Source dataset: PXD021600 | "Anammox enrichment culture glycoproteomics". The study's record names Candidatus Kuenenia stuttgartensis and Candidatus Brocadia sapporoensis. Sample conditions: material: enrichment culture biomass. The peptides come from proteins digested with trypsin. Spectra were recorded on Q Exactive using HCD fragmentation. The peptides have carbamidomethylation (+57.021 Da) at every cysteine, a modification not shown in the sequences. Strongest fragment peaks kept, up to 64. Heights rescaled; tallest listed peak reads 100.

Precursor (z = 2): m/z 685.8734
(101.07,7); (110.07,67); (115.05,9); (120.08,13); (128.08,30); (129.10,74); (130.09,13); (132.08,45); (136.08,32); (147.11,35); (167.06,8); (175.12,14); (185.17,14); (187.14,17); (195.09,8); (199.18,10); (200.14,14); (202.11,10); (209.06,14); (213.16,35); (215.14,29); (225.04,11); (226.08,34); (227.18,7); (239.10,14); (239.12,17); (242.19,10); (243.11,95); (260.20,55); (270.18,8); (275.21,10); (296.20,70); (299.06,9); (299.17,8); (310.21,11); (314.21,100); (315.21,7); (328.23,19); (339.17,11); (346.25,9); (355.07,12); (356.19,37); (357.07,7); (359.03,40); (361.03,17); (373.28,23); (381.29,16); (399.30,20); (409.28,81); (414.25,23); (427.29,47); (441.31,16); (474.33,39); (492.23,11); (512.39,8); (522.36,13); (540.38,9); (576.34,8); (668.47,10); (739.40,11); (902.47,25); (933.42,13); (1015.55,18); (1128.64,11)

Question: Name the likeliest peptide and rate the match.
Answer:
1. NQLIYYTEAKK: 99%

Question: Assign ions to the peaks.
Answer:
imm(Q): 101.07
y1-H2O: 129.10
y1-NH3: 130.09
imm(Y): 136.08
y1: 147.11
b2-NH3: 226.08
b2: 243.11
y2: 275.21
b3-NH3: 339.17
y3: 346.25
b3: 356.19
y5: 576.34
y6: 739.40
y7: 902.47
y8: 1015.55
y9: 1128.64

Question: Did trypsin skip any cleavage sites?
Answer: Yes; the enzyme missed 1, after K10.